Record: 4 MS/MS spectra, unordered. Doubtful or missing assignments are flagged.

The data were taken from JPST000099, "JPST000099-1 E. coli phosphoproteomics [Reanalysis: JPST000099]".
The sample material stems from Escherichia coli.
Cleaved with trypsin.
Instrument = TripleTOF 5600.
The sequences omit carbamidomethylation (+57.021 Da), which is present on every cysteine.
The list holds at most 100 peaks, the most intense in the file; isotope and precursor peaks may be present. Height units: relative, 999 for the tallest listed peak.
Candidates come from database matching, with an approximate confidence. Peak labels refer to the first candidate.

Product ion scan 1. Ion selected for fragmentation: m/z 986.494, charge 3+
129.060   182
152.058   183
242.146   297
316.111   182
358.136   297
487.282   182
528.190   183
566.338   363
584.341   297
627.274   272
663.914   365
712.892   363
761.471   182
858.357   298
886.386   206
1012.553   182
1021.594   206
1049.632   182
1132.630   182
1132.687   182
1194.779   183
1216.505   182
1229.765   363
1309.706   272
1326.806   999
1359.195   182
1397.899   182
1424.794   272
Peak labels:
242.15: b2
316.11: int(AED)
487.28: y5
566.34: y6-H2O
584.34: y6
712.89: y13 2+
858.36: b8-NH3
1049.63: y10
1132.69: y11-H3PO4
1216.51: b11-H2O
1309.71: y12-H2O
1326.81: y13-H3PO4
1424.79: y13
Match: QLAEDNFGETEEVAPPT[+79.9663]LRPVPPVSGK - tentative
Measured neutral mass: 2956.460 Da

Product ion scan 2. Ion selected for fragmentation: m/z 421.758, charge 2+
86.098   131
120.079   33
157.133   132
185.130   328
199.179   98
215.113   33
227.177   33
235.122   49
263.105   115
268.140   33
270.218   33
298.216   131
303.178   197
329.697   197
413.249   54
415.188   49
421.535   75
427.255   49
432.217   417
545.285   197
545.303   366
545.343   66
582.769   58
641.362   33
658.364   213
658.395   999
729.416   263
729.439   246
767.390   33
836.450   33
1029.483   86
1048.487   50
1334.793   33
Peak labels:
86.10: imm(L/I)
157.13: a2
185.13: b2
199.18: int(LL-CO)
227.18: int(LL)
270.22: a3
298.22: b3
303.18: y2
329.70: y5 2+
413.25: prec-NH3 2+
415.19: y3-NH3
427.26: int(ALLE)
432.22: y3
545.30: y4
641.36: y5-NH3
658.40: y5
729.42: y6
Match: LALLEQR - confident
Calculated monoisotopic mass: 841.5022 Da
Organism: Escherichia coli
Measured neutral mass: 841.501 Da

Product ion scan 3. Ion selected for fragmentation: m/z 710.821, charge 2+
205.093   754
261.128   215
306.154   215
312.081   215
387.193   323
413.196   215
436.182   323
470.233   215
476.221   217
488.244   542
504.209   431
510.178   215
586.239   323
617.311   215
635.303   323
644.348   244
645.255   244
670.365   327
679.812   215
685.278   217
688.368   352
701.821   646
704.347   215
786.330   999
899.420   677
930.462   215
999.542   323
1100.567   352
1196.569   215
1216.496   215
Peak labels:
205.09: b2
387.19: y4-H3PO4
488.24: y5-H3PO4
504.21: b5-H2O
635.30: b6
688.37: y7-H3PO4
701.82: prec-H2O 2+
786.33: y7
899.42: y8
Match: GFTSEITVTS[+79.9663]NGK - leaning; alternatively GFTSEITVT[+79.9663]SNGK - doubtful
Organism: Escherichia coli
Measured neutral mass: 1419.627 Da

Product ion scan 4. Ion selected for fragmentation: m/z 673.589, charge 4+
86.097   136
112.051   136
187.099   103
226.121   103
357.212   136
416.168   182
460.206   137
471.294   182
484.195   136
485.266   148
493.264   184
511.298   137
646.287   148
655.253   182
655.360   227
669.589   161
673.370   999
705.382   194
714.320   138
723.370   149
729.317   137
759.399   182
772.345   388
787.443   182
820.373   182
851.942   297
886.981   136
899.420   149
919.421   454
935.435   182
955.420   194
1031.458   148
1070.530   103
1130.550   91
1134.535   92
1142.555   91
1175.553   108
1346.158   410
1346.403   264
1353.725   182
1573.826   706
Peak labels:
86.10: imm(L/I)
226.12: b2-H2O
357.21: b3
460.21: b9 2+
485.27: b5
511.30: y4
705.38: y6
772.35: b8
919.42: b9
935.44: b18-H2O 2+
1070.53: y9
1130.55: y21-H2O 2+
1175.55: b12
1346.16: prec 2+
1353.73: y12
1573.83: y14
Match: DKLGADGDFAQGYVIAHEVGHHVQK - fairly confident
Calculated monoisotopic mass: 2690.3201 Da
Organism: Escherichia coli
Measured neutral mass: 2690.327 Da